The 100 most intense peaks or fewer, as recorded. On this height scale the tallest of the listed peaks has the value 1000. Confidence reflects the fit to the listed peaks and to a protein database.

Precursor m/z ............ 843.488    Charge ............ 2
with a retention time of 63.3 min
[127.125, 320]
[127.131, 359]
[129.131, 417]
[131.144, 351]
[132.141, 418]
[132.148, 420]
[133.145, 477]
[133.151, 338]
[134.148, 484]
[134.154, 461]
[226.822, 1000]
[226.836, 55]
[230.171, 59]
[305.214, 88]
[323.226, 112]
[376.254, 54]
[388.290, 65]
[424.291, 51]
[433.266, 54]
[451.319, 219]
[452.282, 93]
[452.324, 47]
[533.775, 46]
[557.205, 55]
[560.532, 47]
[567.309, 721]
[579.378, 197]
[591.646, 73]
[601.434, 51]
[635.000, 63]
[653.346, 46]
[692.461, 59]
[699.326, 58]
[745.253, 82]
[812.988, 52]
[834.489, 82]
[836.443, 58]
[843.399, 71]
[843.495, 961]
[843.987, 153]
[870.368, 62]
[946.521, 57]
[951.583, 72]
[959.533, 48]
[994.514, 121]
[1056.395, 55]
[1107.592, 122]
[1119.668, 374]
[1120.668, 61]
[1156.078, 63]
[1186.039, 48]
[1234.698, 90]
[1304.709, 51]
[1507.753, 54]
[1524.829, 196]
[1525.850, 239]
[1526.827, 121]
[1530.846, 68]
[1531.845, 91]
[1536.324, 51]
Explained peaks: 127.13 tag reporter, 127.13 tag reporter, 129.13 tag reporter, 131.14 tag reporter, 132.14 tag reporter, 132.15 tag reporter, 133.15 tag reporter, 133.15 tag reporter, 134.15 tag reporter, 134.15 tag reporter, 305.21 cleaved tag, 424.29 a1, 451.32 y1, 452.28 b1, 452.32 y1 13C, 567.31 b2, 579.38 y2, 692.46 y3, 834.49 parent-H2O 2+, 836.44 b5, 951.58 y6, 994.51 b7, 1107.59 b8, 1119.67 y8, 1120.67 y8 13C, 1234.70 y9
Assignment: [TMTpro]-FDPATSAIQK[TMTpro], probability 99%
PTMs: a TMTpro tag on the N-terminus and a TMTpro tag on K10
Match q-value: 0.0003
Protein match: Putative hemagglutinin/hemolysin-related protein (Bd0209, Q6MR86)
Residues: 1110-1119
Neutral mass: 1684.961 Da

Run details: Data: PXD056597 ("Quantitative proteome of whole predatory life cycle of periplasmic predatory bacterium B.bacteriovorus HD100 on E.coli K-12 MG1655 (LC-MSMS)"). The sample was sourced from Bdellovibrio bacteriovorus HD100. Sample details: strain: HD100 and K-12 MG1655; material: cell pellet; genotype: wild type; medium: Ca/HEPES buffer. The proteins were cleaved with trypsin. The experiment used Orbitrap Fusion Lumos as its mass spectrometer.